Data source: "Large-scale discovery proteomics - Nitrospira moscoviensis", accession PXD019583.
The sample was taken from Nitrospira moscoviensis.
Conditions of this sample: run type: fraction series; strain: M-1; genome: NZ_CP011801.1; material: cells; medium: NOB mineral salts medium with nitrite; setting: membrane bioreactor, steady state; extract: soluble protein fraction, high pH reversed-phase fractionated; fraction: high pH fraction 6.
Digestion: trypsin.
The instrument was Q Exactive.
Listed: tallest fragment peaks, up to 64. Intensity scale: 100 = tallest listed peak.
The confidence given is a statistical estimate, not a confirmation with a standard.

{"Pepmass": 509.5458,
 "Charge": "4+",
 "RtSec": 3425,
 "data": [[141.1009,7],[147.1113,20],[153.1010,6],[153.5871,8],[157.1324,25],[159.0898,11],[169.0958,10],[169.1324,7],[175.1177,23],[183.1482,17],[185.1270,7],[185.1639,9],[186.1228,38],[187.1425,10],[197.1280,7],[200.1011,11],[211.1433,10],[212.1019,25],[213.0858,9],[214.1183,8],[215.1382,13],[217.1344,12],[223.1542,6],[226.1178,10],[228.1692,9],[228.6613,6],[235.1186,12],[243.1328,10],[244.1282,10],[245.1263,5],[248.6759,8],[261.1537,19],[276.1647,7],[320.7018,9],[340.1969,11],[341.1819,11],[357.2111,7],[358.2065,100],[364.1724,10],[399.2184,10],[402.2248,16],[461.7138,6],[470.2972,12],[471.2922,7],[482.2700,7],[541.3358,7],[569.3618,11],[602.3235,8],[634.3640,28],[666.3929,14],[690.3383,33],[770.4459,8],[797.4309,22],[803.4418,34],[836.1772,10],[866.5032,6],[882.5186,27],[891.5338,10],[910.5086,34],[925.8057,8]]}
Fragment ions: 147.1113 y1 +K, 261.1537 y2 +N, 358.2065 y3 +P, 471.2922 y4 +I, 602.3235 y5 +M, 634.3640 y11++, 228.1692 b2 +VK, 357.2111 b3 +E, 470.2972 b4 +L, 569.3618 b5 +V, 320.7018 b6++ +A, 244.1282 y2-NH3, 340.1969 y3-H2O, 341.1819 y3-NH3, 211.1433 b2-NH3, 482.2700 PIRD internal, 666.3929 PIRDAI internal
Proposed peptides: {"VKELVAQPIRDAIMIPNK": "99%"}
Calculated monoisotopic mass: 2034.1660 Da
Precursor error: -5.8 ppm
Cleavages seen: 11 of 17
Protein: Polyribonucleotide nucleotidyltransferase (pnp, A0A0K2GJQ2)
Position in protein: 244-261
Measured neutral mass: 2034.154 Da
Stretches of unproven order: V1-K2, P8-I13